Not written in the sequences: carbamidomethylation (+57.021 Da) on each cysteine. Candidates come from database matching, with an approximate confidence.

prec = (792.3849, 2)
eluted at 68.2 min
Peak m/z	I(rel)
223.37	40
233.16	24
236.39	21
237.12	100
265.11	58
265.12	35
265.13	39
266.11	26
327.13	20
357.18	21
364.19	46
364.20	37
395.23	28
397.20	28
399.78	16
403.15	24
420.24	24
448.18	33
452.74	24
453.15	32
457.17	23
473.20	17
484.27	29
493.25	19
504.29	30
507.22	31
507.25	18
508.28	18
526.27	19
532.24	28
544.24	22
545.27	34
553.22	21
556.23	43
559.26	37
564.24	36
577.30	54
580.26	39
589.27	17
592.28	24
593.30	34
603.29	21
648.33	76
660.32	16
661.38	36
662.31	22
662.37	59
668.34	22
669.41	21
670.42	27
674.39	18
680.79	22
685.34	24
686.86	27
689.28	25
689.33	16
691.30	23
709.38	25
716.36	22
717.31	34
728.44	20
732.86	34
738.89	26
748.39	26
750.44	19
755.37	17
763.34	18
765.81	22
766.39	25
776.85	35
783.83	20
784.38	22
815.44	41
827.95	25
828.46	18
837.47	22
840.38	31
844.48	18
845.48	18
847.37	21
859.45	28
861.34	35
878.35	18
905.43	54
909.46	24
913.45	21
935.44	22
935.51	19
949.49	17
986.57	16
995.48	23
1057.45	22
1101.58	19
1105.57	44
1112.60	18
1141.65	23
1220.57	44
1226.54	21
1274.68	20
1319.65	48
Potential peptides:
1. TYVDTVDEFGNPVK, 90%
Formula: C71H106N16O25 | Share of listed intensity explained: 18% | From protein: Uncharacterized transporter PB1C11.03 (SPCPB1C11.03, Q9C0U9) | Residues: 535-548 | Order not shown by the fragments: T1-Y2, D7-E8, F9-K14
Fragment ions: 661.38 y6, 905.43 y8, 1105.57 y10, 1220.57 y11, 1319.65 y12, 660.32 y12++, 265.12 b2, 364.19 b3, 580.26 b5, 732.86 y13-H2O++, 237.12 a2

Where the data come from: Taxonomy: Schizosaccharomyces pombe 927. Sample details: material: mitochondria; extract: anti-cMyc immunoprecipitate. Protease: trypsin. Spectra were acquired on timsTOF Pro.